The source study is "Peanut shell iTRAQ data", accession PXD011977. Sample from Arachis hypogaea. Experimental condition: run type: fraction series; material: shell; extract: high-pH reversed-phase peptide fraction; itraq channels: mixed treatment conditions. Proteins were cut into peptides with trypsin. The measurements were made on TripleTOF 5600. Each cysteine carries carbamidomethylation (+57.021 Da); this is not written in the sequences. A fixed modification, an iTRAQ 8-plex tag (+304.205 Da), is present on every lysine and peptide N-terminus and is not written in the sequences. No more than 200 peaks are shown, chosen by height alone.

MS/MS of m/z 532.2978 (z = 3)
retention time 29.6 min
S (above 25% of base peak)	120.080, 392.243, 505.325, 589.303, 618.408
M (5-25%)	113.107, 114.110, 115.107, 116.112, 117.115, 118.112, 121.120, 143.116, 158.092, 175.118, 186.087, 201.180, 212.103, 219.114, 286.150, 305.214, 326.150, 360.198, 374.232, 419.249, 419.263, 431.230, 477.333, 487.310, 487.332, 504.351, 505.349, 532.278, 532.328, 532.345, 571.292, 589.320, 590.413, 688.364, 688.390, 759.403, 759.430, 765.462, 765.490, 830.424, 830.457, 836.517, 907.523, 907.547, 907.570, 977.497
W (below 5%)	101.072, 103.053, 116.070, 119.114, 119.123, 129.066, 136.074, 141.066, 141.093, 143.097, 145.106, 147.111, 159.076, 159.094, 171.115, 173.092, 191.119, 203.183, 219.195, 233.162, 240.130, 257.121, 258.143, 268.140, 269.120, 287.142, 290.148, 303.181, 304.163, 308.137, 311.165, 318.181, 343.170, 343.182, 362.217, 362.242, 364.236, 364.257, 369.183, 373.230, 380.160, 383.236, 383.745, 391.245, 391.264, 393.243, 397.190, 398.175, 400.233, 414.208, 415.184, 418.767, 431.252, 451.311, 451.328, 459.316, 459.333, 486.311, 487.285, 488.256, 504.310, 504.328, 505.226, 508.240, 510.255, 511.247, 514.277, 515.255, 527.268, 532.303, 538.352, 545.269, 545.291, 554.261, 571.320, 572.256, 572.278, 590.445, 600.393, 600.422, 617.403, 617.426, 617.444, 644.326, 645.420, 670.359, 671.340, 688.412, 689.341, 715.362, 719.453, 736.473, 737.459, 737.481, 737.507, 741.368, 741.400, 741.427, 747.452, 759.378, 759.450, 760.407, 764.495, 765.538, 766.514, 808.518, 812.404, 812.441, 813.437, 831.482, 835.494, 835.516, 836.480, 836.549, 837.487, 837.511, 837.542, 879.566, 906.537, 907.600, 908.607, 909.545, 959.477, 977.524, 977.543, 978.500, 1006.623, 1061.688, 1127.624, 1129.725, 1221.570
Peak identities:
* 101.072 = immonium Q
* 113.107 = reporter ion
* 114.110 = reporter ion
* 115.107 = reporter ion
* 116.112 = reporter ion
* 117.115 = reporter ion
* 118.112 = reporter ion
* 119.114 = reporter ion
* 119.123 = reporter ion
* 121.120 = reporter ion
* 129.066 = int AG
* 141.066 = int GT-H2O
* 158.092 = y1-NH3
* 159.076 = int GT
* 173.092 = int TA
* 175.118 = y1
* 186.087 = int GQ
* 191.119 = int FA-CO
* 219.114 = int FA
* 257.121 = int AGQ
* 258.143 = int VGT
* 286.150 = y2-NH3
* 290.148 = int FAA
* 303.181 = y2
* 305.214 = tag ion
* 343.170 = y3-NH3
* 360.198 = y3
* 392.243 = b1
* 393.243 = b1 13C
* 414.208 = y4-NH3
* 431.230 = y4
* 477.333 = a2
* 487.310 = b2-H2O
* 505.325 = b2
* 514.277 = y5-H2O
* 515.255 = y5-NH3
* 571.292 = y6-H2O
* 572.278 = y6-NH3
* 589.303 = y6
* 590.413 = a3
* 600.393 = b3-H2O
* 618.408 = b3
* 670.359 = y7-H2O
* 671.340 = y7-NH3
* 688.364 = y7
* 737.481 = a4
* 741.400 = y8-H2O
* 747.452 = b4-H2O
* 759.403 = y8
* 760.407 = y8 13C
* 765.490 = b4
* 808.518 = a5
* 812.441 = y9-H2O
* 830.457 = y9
* 836.517 = b5
* 907.547 = b6
* 977.524 = y10
* 1006.623 = b7
Peptide candidates:
1) SILFAAVGTAGQR [high]
Theoretical neutral mass: 1593.9145 Da; Explained intensity: 55%; Residues whose order the peaks leave open: G8-T9